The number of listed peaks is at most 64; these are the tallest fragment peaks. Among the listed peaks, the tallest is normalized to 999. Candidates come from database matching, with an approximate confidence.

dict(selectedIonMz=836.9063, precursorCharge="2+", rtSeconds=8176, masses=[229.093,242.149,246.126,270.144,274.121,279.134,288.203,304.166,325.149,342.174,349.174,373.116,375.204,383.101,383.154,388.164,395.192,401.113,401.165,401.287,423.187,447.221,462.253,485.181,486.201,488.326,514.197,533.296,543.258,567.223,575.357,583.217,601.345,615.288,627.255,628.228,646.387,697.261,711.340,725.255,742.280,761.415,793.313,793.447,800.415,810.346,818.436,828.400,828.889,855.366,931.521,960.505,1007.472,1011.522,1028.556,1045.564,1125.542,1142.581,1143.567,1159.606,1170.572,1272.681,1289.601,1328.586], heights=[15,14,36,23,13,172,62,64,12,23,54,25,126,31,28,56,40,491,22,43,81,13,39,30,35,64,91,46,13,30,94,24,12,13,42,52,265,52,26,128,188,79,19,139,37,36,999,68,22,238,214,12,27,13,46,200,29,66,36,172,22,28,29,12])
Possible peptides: {"[Gln->pyro-Glu]-QEC[Carbamidomethyl]LNNIGDASSLIR": 0.99}
Modified residues: cyclisation to pyroglutamate on the N-terminus and carbamidomethylation on C3 | Error: +5.6 ppm | Explained intensity: 69% | Bond coverage: 10 of 14 | Organism: Homo sapiens | Measured neutral mass: 1671.798 Da
Ions assigned: y8 818.436; b3 401.113; y6 646.387; b7 855.366; y9 931.521; y10 1045.564; b6 742.280; y11 1159.606; b6-NH3 725.255; y5 575.357; b4 514.197; y7 761.415; y11-NH3 1142.581; y2 288.203; int C[Carbamidomethyl]LN 388.164; y3 401.287; int C[Carbamidomethyl]L-CO 246.126; a4 486.201; b3-H2O 383.101; y12 1272.681; a3 373.116; int LNN 342.174; int NN 229.093; int C[Carbamidomethyl]L 274.121

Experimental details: Organism(s): Homo sapiens. The sample: run type: fraction series; material: cell lysate tryptic digest; method: 2D SCX-RP UHPLC-MS/MS, long gradients; fraction: SCX flow-through. enzyme=trypsin. Fragmented using HCD.